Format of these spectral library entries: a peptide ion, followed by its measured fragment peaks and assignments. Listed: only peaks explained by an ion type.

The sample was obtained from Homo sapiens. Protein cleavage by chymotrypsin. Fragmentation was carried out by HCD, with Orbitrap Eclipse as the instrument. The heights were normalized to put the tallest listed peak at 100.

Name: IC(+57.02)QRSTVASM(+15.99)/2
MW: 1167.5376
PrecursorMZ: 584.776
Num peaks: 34
159.0764 2 AS internal
166.0532 85 y1
189.0870 22 y2-64
235.0748 16 y2-18
246.1273 3 a2
253.0854 91 y2
274.1217 8 b2
306.1122 16 y3-18
324.1228 18 y3
364.6824 2 b6-18^2
373.6845 5 b6^2
414.2151 2 b7-18^2
519.2316 2 y9-18^2
558.2841 7 b4
575.7726 3 p-18^2
645.3189 4 b5
718.3658 6 a6
728.3487 3 b6-18
746.3624 21 b6
767.3718 5 y7
817.4350 46 a7
831.4285 10 y8-64
845.4311 62 b7
877.4197 5 y8-18
888.4716 47 a8
895.4305 16 y8
899.4412 2 b8-17
916.4671 100 b8
975.5034 20 a9
985.4879 14 b9-18
991.4661 9 y9-64
1003.4995 42 b9
1037.4547 3 y9-18
1055.4602 15 y9
ID confidence: almost certain

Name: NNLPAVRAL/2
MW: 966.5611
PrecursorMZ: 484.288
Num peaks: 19
132.1015 2 y1
169.0969 2 PA internal
201.0979 4 a2
211.0823 1 b2-18
212.0661 14 b2-17
229.0927 39 b2
268.1651 2 PAV internal
313.7026 9 y6^2
324.1669 1 b3-18
325.1505 4 b3-17
342.1769 11 b3
359.2400 3 y3
424.2670 5 PAVR internal
458.3081 3 y4
495.3018 1 PAVRA internal
529.3445 10 y5
609.3712 3 y6-17
626.3972 100 y6
739.4807 11 y7
ID confidence: almost certain

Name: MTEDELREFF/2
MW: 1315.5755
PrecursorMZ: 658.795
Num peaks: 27
120.0805 50 imm F
166.0859 34 y1
203.1023 10 TE-28 internal
205.0995 65 a2
213.0872 7 TE-18 internal
215.0846 29 b2-18
231.0972 10 TE internal
233.0952 26 b2
245.0766 9 ED internal
313.1542 9 y2
344.1276 13 b3-18
346.1261 9 TED internal
598.2993 21 y4
711.3840 34 y5
822.4156 6 y6-18
840.4255 36 y6
875.3849 10 b7
955.4544 73 y7
1004.4408 19 b8
1066.4927 20 y8-18
1084.4950 100 y8
1123.5074 10 a9
1151.5109 11 b9
1167.5289 7 y9-18
1168.5339 8 y9-18 iso1
1185.5458 58 y9
1186.5463 66 y9 iso1
ID confidence: almost certain

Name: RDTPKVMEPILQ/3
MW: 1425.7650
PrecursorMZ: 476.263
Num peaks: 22
130.0495 70 y1-17
147.0760 100 y1
243.1339 15 y2-17
260.1600 33 y2
272.1355 5 b2
340.1977 9 b6-18^2
358.1437 6 MEP internal
373.1828 18 b3
414.7258 8 b7^2
470.2405 7 b4
479.2456 20 b8^2
527.7723 37 b9^2
584.3150 12 b10^2
585.3085 7 PKVME internal
598.3293 18 b5
599.3456 5 y5
669.4016 9 a6
679.3930 5 b6-18
697.3979 13 b6
828.4465 9 b7
929.4854 11 a8
957.4817 33 b8
ID confidence: almost certain

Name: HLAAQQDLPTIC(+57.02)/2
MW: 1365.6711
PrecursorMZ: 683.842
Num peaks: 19
133.0428 12 imm C(cam)
179.0482 83 y1
223.1553 11 a2
251.1499 18 b2
292.1318 51 y2
304.1763 10 b3-18
322.1894 10 b3
393.2250 13 b4
490.2343 38 y4
504.2577 23 b5-17
521.2832 19 b5
649.3431 15 b6
746.3525 10 b7-18
764.3700 87 b7
849.4528 25 a8
860.4272 10 b8-17
877.4528 100 b8
1057.5432 37 b10-18
1075.5480 23 b10
ID confidence: almost certain

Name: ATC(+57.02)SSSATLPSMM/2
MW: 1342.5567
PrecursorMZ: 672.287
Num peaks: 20
133.0427 14 imm C(cam)
150.0580 31 y1
173.0915 7 b2
281.0985 51 y2
298.1227 27 PSM-18 internal
298.1740 3 LPS internal
315.1132 9 b3-18
316.1323 30 PSM internal
333.1212 4 b3
368.1302 12 y3
447.1750 7 y4-18
465.1838 100 y4
489.1787 7 b5-18
576.2103 9 b6-18
578.2686 10 y5
594.2204 6 b6
647.2475 6 b7-18
748.2942 20 b8-18
861.3729 14 b9-18
879.3843 7 b9
ID confidence: almost certain